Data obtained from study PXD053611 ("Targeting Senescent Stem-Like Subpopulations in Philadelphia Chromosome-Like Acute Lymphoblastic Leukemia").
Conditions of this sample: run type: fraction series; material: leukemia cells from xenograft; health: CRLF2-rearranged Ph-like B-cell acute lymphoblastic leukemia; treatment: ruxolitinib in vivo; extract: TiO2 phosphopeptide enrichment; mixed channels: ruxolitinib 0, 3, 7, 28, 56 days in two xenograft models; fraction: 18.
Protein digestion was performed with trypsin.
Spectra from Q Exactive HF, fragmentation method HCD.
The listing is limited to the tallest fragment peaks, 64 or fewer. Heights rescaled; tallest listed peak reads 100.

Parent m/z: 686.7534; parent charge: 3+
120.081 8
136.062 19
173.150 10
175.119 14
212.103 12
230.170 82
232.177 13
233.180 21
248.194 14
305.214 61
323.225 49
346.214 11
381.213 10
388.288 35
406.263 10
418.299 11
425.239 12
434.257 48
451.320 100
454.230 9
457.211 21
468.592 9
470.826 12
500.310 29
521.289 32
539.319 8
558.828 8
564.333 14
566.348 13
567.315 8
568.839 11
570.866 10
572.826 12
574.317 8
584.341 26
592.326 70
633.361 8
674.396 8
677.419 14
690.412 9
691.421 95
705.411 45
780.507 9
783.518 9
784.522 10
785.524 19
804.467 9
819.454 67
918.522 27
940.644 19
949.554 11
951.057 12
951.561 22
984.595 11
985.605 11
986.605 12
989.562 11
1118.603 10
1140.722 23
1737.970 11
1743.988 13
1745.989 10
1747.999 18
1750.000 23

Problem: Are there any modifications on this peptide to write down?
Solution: Yes, it has a TMTpro tag on the N-terminus, a TMTpro tag on K10 and a TMTpro tag on K11.

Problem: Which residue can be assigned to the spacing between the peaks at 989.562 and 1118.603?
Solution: Measured gap 129.041 versus residue mass 129.043: a match to glutamate (E).

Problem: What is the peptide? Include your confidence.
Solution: [+304.2071]-ESAINVAEGK[+304.2071]K[+304.2071] (confidence 0.99)

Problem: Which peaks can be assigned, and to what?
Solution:
m/z 305.214: whole tag
m/z 406.263: a1+
m/z 434.257: b1+
m/z 451.320: y1+
m/z 470.826: y3++
m/z 521.289: b2+
m/z 564.333: a3+
m/z 570.866: y5++
m/z 574.317: b3-H2O+
m/z 592.326: b3+
m/z 677.419: y7++
m/z 690.412: AEGK[+304.2071] internal
m/z 705.411: b4+
m/z 804.467: b10++
m/z 819.454: b5+
m/z 918.522: b6+
m/z 940.644: y3+
m/z 989.562: b7+
m/z 1118.603: b8+
m/z 1140.722: y5+

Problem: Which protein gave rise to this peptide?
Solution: Stomatin-like protein 2, mitochondrial (Stoml2, Q99JB2), residues 212 to 222.

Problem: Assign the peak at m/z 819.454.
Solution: At m/z 819.454 the ion is b5+, which denotes the first 5 residues (ESAIN), charge 1+.